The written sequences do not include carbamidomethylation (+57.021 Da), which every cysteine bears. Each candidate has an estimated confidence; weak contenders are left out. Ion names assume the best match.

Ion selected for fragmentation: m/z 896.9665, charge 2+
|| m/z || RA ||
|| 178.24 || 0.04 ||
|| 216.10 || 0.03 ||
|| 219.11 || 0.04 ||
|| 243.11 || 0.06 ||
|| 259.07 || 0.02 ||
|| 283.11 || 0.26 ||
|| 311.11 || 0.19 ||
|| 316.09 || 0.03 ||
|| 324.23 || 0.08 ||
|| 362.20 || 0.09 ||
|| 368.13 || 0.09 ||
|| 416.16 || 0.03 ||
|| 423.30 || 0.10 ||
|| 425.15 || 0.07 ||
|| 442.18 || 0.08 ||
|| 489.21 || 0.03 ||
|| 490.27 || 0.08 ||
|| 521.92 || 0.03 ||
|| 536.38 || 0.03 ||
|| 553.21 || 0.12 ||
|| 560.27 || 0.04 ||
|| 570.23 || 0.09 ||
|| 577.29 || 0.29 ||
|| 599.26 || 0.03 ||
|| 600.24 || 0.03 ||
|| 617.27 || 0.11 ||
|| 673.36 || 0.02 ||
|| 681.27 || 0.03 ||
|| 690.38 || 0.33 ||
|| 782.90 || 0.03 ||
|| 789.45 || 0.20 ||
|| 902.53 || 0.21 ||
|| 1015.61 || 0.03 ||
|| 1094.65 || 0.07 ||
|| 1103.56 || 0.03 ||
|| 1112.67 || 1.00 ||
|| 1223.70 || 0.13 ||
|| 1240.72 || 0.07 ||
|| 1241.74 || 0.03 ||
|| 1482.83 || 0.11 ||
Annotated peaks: 216.10 -> internal-SQ | 243.11 -> internal-QN | 283.11 -> a2+ | 311.11 -> b2+ | 324.23 -> internal-PIL | 362.20 -> y3+ | 368.13 -> b3+ | 423.30 -> internal-PILV | 425.15 -> b4+ | 489.21 -> b5-CH4SO+ | 490.27 -> y4+ | 536.38 -> internal-PILVL | 553.21 -> b5+ | 560.27 -> y5-NH3+ | 577.29 -> y5+ | 617.27 -> b6-CH4SO+ | 673.36 -> y6-NH3+ | 681.27 -> b6+ | 690.38 -> y6+ | 789.45 -> y7+ | 902.53 -> y8+ | 1015.61 -> y9+ | 1094.65 -> y10-H2O+ | 1103.56 -> b10+ | 1112.67 -> y10+ | 1223.70 -> y11-NH3+ | 1240.72 -> y11+ | 1482.83 -> y14+
Sequences that fit:
1. M(+15.99)YGGQQPILVLSQNTK	confident, 99%
Molecular formula: C78H129N21O25S
Monoisotopic mass: 1791.9189 Da
Matched intensity: 90%
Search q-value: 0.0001

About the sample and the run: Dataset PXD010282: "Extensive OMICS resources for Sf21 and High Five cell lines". Species in the dataset: Spodoptera frugiperda and Trichoplusia ni. Conditions of this sample: strain: High Five; material: cells; extract: tryptic peptides, high pH reversed-phase prefractionated; method: MaxQuant Andromeda peak list, HCD FTMS. Enzyme: trypsin. Peaks come from MaxQuant's processed lists, in which most multiply charged fragments are given as 1+.